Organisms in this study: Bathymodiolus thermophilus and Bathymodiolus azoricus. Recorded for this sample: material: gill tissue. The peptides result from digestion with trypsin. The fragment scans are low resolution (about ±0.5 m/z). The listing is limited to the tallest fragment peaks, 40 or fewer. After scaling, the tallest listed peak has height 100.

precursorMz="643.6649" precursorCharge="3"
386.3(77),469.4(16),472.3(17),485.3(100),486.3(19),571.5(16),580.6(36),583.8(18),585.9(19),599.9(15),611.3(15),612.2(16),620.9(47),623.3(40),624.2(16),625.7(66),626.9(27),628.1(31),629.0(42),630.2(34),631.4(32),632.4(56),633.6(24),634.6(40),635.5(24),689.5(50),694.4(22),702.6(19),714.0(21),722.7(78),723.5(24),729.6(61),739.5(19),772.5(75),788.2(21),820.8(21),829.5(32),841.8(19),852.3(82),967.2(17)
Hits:
* GVDTVANLANVDAGFVNPR (0.90)
Calculated mass: 1927.9752 Da; Bond coverage: 6 of 18; Measured neutral mass: 1927.973 Da; Residues whose order the peaks leave open: G1-V5, A6-L8, A9-A13, N17-R19
Marked peaks: 386.3: y3+, 469.4: b10-H2O++, 472.3: b5+, 485.3: y4+, 486.3: y4+ isotope, 571.5: y11-H2O++, 580.6: y11++, 612.2: b13-H2O++, 620.9: b13++, 632.4: y5+, 633.6: y5+ isotope, 689.5: y6+, 714.0: b15-H2O++, 729.6: y14++, 772.5: b16++, 829.5: y16++ or b17++